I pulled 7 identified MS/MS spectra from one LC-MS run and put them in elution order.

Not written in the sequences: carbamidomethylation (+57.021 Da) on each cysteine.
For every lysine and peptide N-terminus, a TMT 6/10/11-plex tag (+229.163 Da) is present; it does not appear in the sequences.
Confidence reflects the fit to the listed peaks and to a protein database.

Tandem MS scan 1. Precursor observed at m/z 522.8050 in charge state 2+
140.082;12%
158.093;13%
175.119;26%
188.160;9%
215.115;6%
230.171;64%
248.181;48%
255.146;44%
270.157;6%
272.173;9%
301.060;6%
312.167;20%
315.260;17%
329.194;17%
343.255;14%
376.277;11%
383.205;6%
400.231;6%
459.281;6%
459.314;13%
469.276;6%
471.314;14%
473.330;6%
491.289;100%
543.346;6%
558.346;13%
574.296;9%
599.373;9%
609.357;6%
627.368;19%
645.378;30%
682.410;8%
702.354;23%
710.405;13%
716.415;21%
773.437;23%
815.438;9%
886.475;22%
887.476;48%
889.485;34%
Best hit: IQSSAGPR (99%)
Backbone bonds with an ion: 7 of 7
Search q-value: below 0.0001
Fragment ions: {"whole tag": 230.171, "y2-NH3": 255.146, "b4": 645.378, "y1": 175.119, "b6": 773.437, "y7": 702.354, "b5": 716.415, "y3-NH3": 312.167, "b4-H2O": 627.368, "a1": 315.260, "y3": 329.194, "b2": 471.314, "b1": 343.255, "y1-NH3": 158.093, "b3": 558.346, "y2": 272.173, "y6": 574.296, "y4-NH3": 383.205, "y4": 400.231}

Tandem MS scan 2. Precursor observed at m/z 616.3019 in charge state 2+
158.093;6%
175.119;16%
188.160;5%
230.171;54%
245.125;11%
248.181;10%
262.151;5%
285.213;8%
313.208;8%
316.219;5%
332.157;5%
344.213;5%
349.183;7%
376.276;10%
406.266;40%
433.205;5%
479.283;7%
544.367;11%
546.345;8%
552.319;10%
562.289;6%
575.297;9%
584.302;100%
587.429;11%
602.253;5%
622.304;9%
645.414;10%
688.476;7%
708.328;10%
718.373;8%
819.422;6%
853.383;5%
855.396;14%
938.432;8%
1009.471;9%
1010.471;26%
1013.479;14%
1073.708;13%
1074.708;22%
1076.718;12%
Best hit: M[+15.9949]FGGSGTSSR (90%)
Backbone bonds with an ion: 5 of 9
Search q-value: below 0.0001
Fragment ions: {"p-CH4SO++": 584.302, "whole tag": 230.171, "y1": 175.119, "y9": 855.396, "y2-NH3": 245.125, "y8": 708.328, "b6-CH4SO": 718.373, "y3": 349.183, "y1-NH3": 158.093, "b7-CH4SO": 819.422, "y3-NH3": 332.157, "y4-NH3": 433.205, "y2": 262.151}

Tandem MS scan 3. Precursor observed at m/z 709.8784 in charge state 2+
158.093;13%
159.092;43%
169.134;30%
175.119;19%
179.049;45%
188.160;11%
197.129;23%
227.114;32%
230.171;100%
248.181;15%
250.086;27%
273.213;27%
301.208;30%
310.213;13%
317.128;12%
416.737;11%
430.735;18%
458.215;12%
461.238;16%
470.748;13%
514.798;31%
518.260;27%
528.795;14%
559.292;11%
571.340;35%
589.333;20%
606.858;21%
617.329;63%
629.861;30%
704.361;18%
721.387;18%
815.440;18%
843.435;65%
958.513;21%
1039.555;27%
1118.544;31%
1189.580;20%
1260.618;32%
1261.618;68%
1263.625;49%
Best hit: AESSSPIQSQR (90%)
Backbone bonds with an ion: 3 of 10
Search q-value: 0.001
Fragment ions: {"whole tag": 230.171, "y10": 1118.544, "b1": 301.208, "a1": 273.213, "y1": 175.119, "y7": 815.440, "y1-NH3": 158.093}

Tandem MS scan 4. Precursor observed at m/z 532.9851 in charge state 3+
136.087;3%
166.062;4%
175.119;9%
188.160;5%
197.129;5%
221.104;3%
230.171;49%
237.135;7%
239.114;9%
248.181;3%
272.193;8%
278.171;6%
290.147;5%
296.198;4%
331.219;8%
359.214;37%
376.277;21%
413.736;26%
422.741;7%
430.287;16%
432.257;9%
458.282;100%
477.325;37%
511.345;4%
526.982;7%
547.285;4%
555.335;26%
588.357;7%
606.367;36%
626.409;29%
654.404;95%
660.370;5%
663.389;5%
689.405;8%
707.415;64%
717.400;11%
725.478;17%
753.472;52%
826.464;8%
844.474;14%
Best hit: EVPVVHTETK (99%)
Backbone bonds with an ion: 9 of 9
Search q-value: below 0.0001
Fragment ions: {"b2": 458.282, "b4": 654.404, "y4": 707.415, "b5": 753.472, "whole tag": 230.171, "b1": 359.214, "y2": 477.325, "y3": 606.367, "a4": 626.409, "b3": 555.335, "y5-H2O++": 413.736, "y1": 376.277, "a5": 725.478, "a2": 430.287, "y5": 844.474, "internal HT": 239.114, "y5-H2O": 826.464, "a1": 331.219, "y4-H2O": 689.405, "p-H2O+++": 526.982, "y3-H2O": 588.357, "y5++": 422.741, "internal VH": 237.135, "internal VP": 197.129, "internal VPV": 296.198, "internal HT-H2O": 221.104}

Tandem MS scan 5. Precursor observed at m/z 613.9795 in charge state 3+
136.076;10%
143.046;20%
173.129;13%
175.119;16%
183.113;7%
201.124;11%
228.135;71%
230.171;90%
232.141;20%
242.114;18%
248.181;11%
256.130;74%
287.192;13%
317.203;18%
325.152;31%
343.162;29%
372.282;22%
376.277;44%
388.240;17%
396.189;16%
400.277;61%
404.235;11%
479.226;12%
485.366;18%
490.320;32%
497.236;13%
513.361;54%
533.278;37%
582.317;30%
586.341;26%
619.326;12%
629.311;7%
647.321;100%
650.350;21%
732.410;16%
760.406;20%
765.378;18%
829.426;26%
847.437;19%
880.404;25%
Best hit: SSENLSLDDCNK (99%)
Backbone bonds with an ion: 11 of 11
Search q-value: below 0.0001
Fragment ions: {"b4": 647.321, "whole tag": 230.171, "y1": 376.277, "b3": 533.278, "y2": 490.320, "b6-H2O": 829.426, "y5": 880.404, "y3": 650.350, "b5": 760.406, "b6": 847.437, "y4": 765.378, "b1": 317.203, "a5": 732.410, "a4": 619.326, "b2": 404.235, "b4-H2O": 629.311}

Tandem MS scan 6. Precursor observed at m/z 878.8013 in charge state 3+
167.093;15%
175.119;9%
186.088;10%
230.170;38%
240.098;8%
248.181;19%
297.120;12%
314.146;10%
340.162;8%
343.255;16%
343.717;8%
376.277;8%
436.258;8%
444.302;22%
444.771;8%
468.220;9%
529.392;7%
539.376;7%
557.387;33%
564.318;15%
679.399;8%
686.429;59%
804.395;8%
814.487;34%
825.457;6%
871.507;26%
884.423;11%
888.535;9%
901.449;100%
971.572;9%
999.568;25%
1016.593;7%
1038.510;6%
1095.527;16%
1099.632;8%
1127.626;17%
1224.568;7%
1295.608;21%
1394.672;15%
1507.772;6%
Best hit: LTLEQGQQLVAEGHPGANQASTR (99%)
Backbone bonds with an ion: 16 of 22
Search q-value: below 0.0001
Fragment ions: {"y9": 901.449, "b4": 686.429, "whole tag": 230.170, "b5": 814.487, "b3": 557.387, "b6": 871.507, "b7": 999.568, "b2": 444.302, "y13": 1295.608, "b8": 1127.626, "y11": 1095.527, "b1": 343.255, "y14": 1394.672, "y9-NH3": 884.423, "internal QG": 186.088, "internal QGQ": 314.146, "y1": 175.119, "a7": 971.572, "internal PGANQ": 468.220, "y8": 804.395, "a8": 1099.632, "internal PGAN": 340.162, "b3-H2O": 539.376, "y12": 1224.568, "a3": 529.392, "y10": 1038.510, "y15": 1507.772}

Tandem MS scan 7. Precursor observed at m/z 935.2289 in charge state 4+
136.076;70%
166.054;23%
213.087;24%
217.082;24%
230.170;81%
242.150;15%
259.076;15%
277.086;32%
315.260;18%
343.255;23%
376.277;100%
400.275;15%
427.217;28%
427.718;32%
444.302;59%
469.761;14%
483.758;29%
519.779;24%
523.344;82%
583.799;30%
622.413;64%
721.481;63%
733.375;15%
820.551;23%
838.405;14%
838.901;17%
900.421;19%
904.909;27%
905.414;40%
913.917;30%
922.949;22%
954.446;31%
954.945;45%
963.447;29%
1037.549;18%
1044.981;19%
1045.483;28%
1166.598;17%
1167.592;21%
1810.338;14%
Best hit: LTPPVQEEM[+15.9949]GHCDSVYLSEVGDTQVVVFK (90%)
Backbone bonds with an ion: 10 of 28
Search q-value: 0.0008
Fragment ions: {"y1": 376.277, "y2": 523.344, "whole tag": 230.170, "immonium Y": 136.076, "y3": 622.413, "y4": 721.481, "b2": 444.302, "b15-NH3++": 954.945, "b14-H2O++ M+1": 905.414, "internal EM[+15.9949]": 277.086, "b15-H2O++": 954.446, "b14++": 913.917, "b15++": 963.447, "b16++ M+1": 1045.483, "b14-H2O++": 904.909, "internal SE": 217.082, "y5": 820.551, "b1": 343.255, "b16++": 1044.981, "a1": 315.260, "internal EM[+15.9949]-H2O": 259.076}

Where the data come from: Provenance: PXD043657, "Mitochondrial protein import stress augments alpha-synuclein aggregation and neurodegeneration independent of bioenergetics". Biological source: Mus musculus. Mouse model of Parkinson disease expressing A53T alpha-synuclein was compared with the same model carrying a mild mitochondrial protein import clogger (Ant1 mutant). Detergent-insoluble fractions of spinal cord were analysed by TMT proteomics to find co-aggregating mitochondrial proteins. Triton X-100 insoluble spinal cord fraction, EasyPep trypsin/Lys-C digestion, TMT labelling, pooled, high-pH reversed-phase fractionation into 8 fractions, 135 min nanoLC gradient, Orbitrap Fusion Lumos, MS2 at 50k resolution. Experimental condition: material: spinal cord, Triton X-100 insoluble fraction; extract: 0.5% Triton X-100 insoluble fraction. Peptides were generated by digestion with trypsin. The mass spectrometer was Orbitrap Fusion Lumos.